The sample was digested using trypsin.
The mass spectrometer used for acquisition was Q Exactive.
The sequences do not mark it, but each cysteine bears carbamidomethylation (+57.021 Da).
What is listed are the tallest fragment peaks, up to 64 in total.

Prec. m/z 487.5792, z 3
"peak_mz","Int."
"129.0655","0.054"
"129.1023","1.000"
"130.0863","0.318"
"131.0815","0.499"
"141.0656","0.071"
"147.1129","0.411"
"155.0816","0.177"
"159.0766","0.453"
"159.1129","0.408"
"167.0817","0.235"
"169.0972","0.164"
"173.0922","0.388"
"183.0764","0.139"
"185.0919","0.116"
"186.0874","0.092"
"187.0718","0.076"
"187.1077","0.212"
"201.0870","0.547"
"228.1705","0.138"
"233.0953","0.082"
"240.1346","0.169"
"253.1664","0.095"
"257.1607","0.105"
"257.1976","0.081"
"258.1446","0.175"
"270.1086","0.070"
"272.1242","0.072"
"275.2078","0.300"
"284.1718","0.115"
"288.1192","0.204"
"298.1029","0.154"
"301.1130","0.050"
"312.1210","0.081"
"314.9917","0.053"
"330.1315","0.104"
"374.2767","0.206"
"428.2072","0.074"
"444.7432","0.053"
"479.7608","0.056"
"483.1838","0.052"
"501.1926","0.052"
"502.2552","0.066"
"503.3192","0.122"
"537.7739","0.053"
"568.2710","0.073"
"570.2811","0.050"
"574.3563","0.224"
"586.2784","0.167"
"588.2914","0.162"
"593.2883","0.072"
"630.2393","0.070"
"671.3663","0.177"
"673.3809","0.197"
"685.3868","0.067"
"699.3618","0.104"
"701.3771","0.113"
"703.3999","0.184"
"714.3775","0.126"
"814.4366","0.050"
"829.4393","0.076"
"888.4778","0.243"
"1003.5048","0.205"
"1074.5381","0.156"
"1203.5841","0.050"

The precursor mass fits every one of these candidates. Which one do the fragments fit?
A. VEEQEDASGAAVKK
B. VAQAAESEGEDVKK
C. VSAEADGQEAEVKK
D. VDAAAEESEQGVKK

Candidate C: VSAEADGQEAEVKK. Series b and y, matched ions: 3 for A, 4 for B, 15 for C and 5 for D.

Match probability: 99%
Annotated peaks: 129.1023 y1-H2O, 147.1129 y1, 159.1129 a2, 130.0863 y1-NH3, 275.2078 y2, 888.4778 y8, 574.3563 y5, 187.1077 b2, 374.2767 y3, 1003.5048 y9, 288.1192 internal SAE, 703.3999 y6, 258.1446 b3, 240.1346 b3-H2O, 169.0972 b2-H2O, 1074.5381 y10, 503.3192 y4, 330.1315 internal EAE, 257.1976 y2-H2O, 312.1210 internal EAE-H2O, 272.1242 internal AEA, 593.2883 y11-H2O 2+, 270.1086 internal SAE-H2O, 685.3868 y6-H2O, 502.2552 y9 2+, 537.7739 y10 2+, 444.7432 y8 2+, 814.4366 y7-NH3, 1203.5841 y11, 301.1130 internal DGQ